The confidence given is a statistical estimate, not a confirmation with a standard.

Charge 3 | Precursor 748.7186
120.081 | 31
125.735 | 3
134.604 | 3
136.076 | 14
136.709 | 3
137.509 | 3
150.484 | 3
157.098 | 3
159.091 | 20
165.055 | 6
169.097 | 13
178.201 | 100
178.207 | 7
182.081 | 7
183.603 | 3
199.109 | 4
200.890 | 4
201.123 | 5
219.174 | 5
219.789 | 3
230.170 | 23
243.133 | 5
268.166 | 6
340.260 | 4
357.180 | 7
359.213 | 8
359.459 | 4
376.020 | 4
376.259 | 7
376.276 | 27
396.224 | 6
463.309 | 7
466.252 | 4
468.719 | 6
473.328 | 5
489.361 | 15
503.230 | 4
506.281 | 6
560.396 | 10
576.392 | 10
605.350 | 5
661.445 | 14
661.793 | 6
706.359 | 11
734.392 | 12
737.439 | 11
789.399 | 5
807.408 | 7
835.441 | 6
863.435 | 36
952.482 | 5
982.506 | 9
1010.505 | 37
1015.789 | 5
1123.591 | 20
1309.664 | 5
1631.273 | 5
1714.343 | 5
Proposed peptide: [TMT6plex]-EFVEEFIWPAVQSSALY
Probability correct: 99%
Mods: a TMT 6/10/11-plex tag on the N-terminus; Molecular formula: C105[13C]4H155N20[15N]O30; Precursor error: -0.6 ppm; Intensity explained: 41%; Bonds covered: 9 of 16; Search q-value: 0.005; Protein: Argininosuccinate synthase (Ass1, P16460); Location: 67-83; Organism: Mus musculus; Cleavage: one end was not made by the enzyme; Order taken from the database: P9-L16
Fragment matches:
120.081 | 31 [imm(F)]
125.735 | 3 [?]
134.604 | 3 [?]
136.076 | 14 [imm(Y)]
136.709 | 3 [?]
137.509 | 3 [?]
150.484 | 3 [?]
157.098 | 3 [?]
159.091 | 20 [imm(W)]
165.055 | 6 [?]
169.097 | 13 [?]
178.201 | 100 [?]
178.207 | 7 [?]
182.081 | 7 [y1]
183.603 | 3 [?]
199.109 | 4 [?]
200.890 | 4 [?]
201.123 | 5 [?]
219.174 | 5 [?]
219.789 | 3 [?]
230.170 | 23 [tag ion]
243.133 | 5 [?]
268.166 | 6 [int(PAV)]
340.260 | 4 [?]
357.180 | 7 [?]
359.213 | 8 [b1]
359.459 | 4 [?]
376.020 | 4 [?]
376.259 | 7 [?]
376.276 | 27 [?]
396.224 | 6 [int(PAVQ)]
463.309 | 7 [?]
466.252 | 4 [?]
468.719 | 6 [?]
473.328 | 5 [?]
489.361 | 15 [?]
503.230 | 4 [?]
506.281 | 6 [b2]
560.396 | 10 [?]
576.392 | 10 [?]
605.350 | 5 [b3]
661.445 | 14 [?]
661.793 | 6 [?]
706.359 | 11 [?]
734.392 | 12 [b4]
737.439 | 11 [?]
789.399 | 5 [?]
807.408 | 7 [?]
835.441 | 6 [a5]
863.435 | 36 [b5]
952.482 | 5 [?]
982.506 | 9 [a6]
1010.505 | 37 [b6]
1015.789 | 5 [?]
1123.591 | 20 [b7]
1309.664 | 5 [b8]
1631.273 | 5 [?]
1714.343 | 5 [?]

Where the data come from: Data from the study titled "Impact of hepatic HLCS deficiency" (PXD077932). The sample material stems from Mus musculus. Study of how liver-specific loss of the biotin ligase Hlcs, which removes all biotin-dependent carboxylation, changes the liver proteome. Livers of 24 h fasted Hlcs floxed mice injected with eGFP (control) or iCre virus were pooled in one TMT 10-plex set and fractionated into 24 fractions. The digest was prepared with trypsin. The measurements used Orbitrap Fusion Lumos as the mass spectrometer and HCD for fragmentation.